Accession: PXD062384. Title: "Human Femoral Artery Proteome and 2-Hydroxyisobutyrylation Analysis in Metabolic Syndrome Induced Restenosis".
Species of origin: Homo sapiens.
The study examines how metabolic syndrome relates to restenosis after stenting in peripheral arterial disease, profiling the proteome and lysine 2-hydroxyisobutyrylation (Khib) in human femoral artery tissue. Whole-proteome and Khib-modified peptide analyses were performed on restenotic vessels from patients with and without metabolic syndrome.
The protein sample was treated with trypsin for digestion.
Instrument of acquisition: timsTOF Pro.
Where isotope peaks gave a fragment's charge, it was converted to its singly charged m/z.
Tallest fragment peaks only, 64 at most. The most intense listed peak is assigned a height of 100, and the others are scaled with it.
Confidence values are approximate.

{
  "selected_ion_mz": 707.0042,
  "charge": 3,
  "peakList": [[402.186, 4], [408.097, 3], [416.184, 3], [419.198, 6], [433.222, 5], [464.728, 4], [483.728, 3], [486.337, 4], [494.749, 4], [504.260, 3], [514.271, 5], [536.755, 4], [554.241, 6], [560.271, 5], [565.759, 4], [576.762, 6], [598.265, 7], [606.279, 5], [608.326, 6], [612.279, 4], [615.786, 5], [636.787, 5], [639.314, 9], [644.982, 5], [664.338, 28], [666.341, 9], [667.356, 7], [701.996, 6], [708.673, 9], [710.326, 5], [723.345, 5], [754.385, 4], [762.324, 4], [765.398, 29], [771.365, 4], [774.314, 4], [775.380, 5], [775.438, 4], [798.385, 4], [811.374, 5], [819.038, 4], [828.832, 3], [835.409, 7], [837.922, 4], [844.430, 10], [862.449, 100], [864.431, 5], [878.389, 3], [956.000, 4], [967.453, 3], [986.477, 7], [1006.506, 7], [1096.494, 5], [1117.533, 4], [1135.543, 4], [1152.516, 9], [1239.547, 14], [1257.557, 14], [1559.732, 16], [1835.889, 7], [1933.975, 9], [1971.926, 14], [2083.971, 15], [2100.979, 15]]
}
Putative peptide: EGPYIGHVMEGSPTGTTVMR, 90%
Mass error: +1.6 ppm; Intensity explained: 58%; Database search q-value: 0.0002; Organism: Homo sapiens
Marked peaks: b9-H2O++ = 483.728, y10-H2O++ = 494.749, b5 = 560.271, b11-H2O++ = 576.762, y18+++ = 644.982, y6 = 664.338, internal-PYIGHV = 667.356, y7 = 765.398, y15-H2O++ = 771.365, b8-H2O = 835.409, y8-H2O = 844.430, y8 = 862.449, y19-H2O++ = 986.477, y10 = 1006.506, y11-H2O = 1117.533, y11 = 1135.543, b11-H2O = 1152.516, b12-H2O = 1239.547, b12 = 1257.557, y15 = 1559.732, y17 = 1835.889, y19-H2O = 1971.926